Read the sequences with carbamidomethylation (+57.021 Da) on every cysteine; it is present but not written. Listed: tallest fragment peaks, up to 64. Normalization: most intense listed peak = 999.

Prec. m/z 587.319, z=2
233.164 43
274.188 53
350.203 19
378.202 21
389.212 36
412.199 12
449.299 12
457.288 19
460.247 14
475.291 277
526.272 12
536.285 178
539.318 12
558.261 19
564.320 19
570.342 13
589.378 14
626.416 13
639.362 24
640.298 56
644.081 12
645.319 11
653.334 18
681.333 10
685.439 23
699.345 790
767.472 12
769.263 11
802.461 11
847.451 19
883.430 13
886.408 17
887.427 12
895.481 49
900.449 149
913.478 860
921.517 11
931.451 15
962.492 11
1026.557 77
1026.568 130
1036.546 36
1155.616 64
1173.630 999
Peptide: FLK(hib)YFDVR [90%]
Molecular formula: C58H84N12O14
Intensity explained: 85%
Backbone bonds with an ion: 6 of 7
Taxon: Mus musculus
Precursor neutral mass: 1172.623 Da
Order taken from the database: V7-R8
Peak identities: a2 at 233.164, y2 at 274.188, int(K(hib)Y) at 378.202, y3 at 389.212, b3-H2O at 457.288, b3 at 475.291, y4 at 536.285, int(K(hib)YFD) at 640.298, y5-H2O at 681.333, y5 at 699.345, b6-NH3 at 883.430, b6 at 900.449, y6 at 913.478, y7 at 1026.557, p at 1173.630

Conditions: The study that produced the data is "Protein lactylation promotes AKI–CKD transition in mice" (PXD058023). The sample comes from Mus musculus. Sample details: material: kidney. Protein cleavage by trypsin. The mass spectrometer used for acquisition was timsTOF Pro. Fragment m/z values are singly charged equivalents where a charge could be assigned, and as recorded otherwise.